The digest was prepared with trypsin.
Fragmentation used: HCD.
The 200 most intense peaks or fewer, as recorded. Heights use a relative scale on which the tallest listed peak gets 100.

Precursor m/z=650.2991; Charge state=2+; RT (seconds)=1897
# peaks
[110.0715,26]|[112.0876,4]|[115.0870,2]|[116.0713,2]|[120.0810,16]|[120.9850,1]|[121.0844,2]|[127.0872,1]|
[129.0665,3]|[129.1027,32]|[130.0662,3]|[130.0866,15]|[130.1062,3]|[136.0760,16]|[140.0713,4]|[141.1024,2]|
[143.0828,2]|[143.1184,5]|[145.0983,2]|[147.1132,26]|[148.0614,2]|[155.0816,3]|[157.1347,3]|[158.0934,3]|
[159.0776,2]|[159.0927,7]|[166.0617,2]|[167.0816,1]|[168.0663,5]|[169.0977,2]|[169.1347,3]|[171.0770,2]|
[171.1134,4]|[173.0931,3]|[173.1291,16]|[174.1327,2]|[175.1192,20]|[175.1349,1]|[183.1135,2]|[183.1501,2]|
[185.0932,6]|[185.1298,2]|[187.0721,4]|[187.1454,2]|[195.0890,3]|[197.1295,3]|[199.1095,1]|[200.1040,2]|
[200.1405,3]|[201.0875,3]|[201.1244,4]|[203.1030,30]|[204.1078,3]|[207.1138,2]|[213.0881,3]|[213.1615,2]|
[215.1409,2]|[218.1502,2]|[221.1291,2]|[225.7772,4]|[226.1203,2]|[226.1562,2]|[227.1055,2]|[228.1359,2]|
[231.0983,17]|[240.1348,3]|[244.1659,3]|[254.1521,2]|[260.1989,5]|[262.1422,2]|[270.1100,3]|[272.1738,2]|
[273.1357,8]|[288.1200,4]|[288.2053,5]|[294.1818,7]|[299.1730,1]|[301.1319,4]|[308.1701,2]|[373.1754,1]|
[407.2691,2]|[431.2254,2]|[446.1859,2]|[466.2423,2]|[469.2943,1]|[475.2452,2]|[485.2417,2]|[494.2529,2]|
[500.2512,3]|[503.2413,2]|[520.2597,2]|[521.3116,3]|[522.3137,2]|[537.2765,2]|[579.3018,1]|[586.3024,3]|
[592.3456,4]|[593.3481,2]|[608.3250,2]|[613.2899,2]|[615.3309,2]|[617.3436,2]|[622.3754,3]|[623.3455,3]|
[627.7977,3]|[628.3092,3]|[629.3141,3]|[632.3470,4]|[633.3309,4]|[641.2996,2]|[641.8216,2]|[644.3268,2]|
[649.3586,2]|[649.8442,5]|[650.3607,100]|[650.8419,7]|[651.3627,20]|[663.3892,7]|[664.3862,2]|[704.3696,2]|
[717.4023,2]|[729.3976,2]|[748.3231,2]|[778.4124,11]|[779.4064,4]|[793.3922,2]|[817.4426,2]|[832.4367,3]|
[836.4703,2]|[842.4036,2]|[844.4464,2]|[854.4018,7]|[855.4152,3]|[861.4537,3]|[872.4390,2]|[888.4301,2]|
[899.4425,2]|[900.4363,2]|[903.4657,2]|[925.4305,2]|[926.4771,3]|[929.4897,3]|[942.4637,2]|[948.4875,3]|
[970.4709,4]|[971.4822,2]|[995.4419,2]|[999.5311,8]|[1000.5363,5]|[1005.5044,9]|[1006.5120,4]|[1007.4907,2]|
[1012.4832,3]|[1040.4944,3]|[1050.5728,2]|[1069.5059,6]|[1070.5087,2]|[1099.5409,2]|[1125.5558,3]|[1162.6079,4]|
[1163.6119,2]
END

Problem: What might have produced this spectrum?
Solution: TEGSM(ox)DAANLFK (0.99)

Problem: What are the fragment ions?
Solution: 120.0810 is imm F | 121.0844 is imm F iso1 | 129.1027 is y1-H2O+ | 130.0866 is y1-NH3+ | 130.1062 is y1-H2O+ iso1 | 147.1132 is y1+ | 203.1030 is a2+ | 204.1078 is a2+ iso1 | 213.0881 is b2-H2O+ | 231.0983 is b2+ | 270.1100 is b3-H2O+ | 288.1200 is b3+ | 294.1818 is y2+ | 299.1730 is internal ANL | 407.2691 is y3+ | 521.3116 is y4+ | 522.3137 is y4+ iso1 | 592.3456 is y5+ | 593.3481 is y5+ iso1 | 641.2996 is parent-H2O++ | 663.3892 is y6+ | 778.4124 is y7+ | 861.4537 is y8-CH4SO+ | 948.4875 is y9-CH4SO+ | 995.4419 is y9-NH3+ | 1005.5044 is y10-CH4SO+ | 1006.5120 is y10-CH4SO+ iso1 | 1012.4832 is y9+ | 1069.5059 is y10+ | 1070.5087 is y10+ iso1